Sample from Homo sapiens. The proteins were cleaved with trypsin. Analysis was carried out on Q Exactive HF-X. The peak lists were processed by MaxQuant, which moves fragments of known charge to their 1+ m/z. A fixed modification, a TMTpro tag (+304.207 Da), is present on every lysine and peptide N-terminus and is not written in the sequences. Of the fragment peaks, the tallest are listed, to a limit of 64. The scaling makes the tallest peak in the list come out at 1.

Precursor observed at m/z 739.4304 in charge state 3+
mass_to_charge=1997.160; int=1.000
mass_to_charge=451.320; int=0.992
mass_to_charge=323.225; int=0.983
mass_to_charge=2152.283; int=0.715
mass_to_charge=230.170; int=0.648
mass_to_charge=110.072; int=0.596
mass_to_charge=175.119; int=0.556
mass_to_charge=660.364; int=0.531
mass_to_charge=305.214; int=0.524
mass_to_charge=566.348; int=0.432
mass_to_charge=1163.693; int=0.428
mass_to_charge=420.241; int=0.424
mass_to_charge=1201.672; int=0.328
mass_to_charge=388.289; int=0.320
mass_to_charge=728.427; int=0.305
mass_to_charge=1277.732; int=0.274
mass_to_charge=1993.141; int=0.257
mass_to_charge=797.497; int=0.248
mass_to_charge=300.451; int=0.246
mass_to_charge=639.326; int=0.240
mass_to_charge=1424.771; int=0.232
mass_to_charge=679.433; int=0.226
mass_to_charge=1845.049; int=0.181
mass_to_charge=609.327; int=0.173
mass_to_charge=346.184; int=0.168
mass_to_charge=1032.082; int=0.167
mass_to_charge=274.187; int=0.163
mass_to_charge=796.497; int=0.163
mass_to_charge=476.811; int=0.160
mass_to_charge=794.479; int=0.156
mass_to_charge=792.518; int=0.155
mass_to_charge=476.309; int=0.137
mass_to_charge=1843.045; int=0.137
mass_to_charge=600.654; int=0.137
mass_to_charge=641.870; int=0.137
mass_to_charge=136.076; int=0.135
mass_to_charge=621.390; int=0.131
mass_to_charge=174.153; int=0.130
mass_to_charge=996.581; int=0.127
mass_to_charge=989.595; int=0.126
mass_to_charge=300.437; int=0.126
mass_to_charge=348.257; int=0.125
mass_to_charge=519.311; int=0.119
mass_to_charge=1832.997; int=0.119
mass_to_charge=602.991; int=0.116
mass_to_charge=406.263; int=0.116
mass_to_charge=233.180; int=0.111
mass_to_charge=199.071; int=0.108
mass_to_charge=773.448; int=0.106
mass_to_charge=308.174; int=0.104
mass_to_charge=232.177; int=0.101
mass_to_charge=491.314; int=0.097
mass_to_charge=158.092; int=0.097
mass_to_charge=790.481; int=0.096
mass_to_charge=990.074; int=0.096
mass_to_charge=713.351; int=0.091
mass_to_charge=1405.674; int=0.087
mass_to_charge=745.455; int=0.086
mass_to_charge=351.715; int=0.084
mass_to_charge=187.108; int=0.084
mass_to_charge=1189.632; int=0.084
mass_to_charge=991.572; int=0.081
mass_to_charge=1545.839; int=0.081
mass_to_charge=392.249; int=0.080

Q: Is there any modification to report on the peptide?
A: Yes, as follows: oxidation on M7.

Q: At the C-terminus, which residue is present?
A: That is lysine (K).

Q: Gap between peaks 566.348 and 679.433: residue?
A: Observed 113.085, residue mass 113.084, matched to leucine or isoleucine (L/I).

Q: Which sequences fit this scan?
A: DVKPDNM(+15.99)LLDK
Match confidence: confident

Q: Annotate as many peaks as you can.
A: cleaved tag (305.21), a1 (392.25), b1 (420.24), y1 (451.32), b3^2 (476.31), b3^2+i (476.81), a2 (491.31), b2 (519.31), y2 (566.35), y3 (679.43), y4 (792.52), y6-64 (989.60), b5 (1163.69), y8-64 (1201.67), b6 (1277.73), b7 (1424.77)

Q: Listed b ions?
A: b1, b2, b3, b5, b6 and b7.

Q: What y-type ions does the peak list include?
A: y1, y2, y3 and y4.

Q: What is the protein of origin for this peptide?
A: Rho-associated protein kinase 1 (ROCK1, Q13464), residues 198 to 208; number of other genes with the same peptide: 1.